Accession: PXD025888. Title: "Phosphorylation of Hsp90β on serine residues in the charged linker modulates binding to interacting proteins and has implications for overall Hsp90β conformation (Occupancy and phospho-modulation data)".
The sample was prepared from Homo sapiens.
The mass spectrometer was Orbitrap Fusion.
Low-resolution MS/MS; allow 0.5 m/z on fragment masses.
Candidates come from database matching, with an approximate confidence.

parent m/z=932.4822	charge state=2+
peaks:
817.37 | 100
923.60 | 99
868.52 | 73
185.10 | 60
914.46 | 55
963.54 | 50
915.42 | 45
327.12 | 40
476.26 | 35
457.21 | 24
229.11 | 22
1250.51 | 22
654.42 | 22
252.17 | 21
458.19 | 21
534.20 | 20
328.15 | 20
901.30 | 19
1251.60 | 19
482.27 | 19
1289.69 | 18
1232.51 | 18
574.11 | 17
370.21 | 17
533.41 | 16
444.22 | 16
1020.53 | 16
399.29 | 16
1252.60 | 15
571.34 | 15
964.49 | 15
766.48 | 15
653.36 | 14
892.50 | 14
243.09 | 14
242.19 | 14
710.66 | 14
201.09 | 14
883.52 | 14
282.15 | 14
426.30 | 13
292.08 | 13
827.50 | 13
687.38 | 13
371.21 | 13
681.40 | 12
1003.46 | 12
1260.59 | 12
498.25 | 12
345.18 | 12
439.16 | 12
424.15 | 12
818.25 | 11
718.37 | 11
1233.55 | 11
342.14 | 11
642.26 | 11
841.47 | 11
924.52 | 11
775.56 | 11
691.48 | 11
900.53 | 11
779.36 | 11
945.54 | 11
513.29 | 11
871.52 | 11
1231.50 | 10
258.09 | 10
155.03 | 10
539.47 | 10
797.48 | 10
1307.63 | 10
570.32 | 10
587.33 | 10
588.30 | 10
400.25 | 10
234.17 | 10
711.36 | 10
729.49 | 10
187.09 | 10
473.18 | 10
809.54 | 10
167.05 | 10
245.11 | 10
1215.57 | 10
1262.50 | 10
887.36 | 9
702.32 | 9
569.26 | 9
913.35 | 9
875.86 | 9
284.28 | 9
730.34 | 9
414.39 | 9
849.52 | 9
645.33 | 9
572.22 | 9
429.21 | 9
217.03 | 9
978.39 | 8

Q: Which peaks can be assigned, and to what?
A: 185.10 is y1, 498.25 is y3, 827.50 is y6, 963.54 is y7, 1307.63 is y11, 654.42 is y11(2+), 775.56 is y13(2+), 444.22 is b5, 901.30 is b10, 945.54 is y7-H2O, 426.30 is b5-H2O, 1020.53 is b11-NH3, 923.60 is precursor-H2O(2+), 964.49 is y7 isotope

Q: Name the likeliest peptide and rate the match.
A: GGVTEISAADK(+8)AEEFR(+10)R(+10)
Estimated probability: 0.99

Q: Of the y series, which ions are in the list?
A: y1, y3, y6, y7, y11 and y13.

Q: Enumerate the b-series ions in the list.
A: b5 and b10.